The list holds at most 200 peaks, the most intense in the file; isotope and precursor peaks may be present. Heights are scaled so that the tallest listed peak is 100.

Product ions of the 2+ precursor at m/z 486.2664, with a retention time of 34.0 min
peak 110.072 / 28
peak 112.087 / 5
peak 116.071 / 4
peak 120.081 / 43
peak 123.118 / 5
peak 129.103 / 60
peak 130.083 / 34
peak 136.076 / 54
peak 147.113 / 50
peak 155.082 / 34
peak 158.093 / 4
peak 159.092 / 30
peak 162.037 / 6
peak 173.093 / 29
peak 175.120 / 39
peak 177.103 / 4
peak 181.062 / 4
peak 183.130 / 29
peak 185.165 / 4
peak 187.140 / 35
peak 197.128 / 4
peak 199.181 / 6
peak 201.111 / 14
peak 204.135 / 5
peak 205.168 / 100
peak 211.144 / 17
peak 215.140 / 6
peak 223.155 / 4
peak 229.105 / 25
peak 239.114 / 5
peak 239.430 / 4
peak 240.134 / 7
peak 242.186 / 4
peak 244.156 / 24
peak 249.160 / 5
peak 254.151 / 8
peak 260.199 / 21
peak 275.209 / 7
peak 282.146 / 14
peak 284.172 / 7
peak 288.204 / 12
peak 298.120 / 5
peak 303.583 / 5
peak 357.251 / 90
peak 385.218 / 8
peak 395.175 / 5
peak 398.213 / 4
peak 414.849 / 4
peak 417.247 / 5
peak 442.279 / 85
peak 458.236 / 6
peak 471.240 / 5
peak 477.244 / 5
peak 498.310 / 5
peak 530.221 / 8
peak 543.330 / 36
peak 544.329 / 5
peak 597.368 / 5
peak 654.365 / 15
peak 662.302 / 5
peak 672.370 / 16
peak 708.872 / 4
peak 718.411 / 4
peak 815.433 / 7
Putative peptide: EAVEWPLK
Estimated confidence: 99%
Runners-up: none close
Modified residues: none
Chemical formula: C46H70N10O13
Monoisotopic mass: 970.5124 Da
Precursor error: +6.0 ppm
Backbone bonds with an ion: 5 of 7
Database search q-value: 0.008
Precursor neutral mass: 970.518 Da
What each peak is: 147.113 is y1 +K, 260.199 is y2 +L, 357.251 is y3 +P, 543.330 is y4 +W, 672.370 is y5 +E, 129.103 is y1-H2O, 242.186 is y2-H2O, 654.365 is y5-H2O, 282.146 is b3-H2O, 173.093 is a2, 159.092 is imm. W, 544.329 is y4 isotope

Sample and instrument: Organism: Pyrococcus furiosus. His-tag pulldown on MagneHis beads from lysed cells, acetone precipitation, SDS-PAGE with 23 gel slices, in-gel trypsin digestion, C18 nanoLC, Q Exactive HF DDA Top30; Mascot-merged results per lane. Conditions of this sample: material: His-tag affinity eluate from cell lysate; genotype: His-tagged rpoD (RNA polymerase subunit D); treatment: pulldown bait: His-tagged RNA polymerase; time: 12 hours growth; medium: half-strength SME with yeast extract, peptone, pyruvate; setting: 95 °C, anaerobic. Digest: trypsin. Instrument used: Q Exactive HF.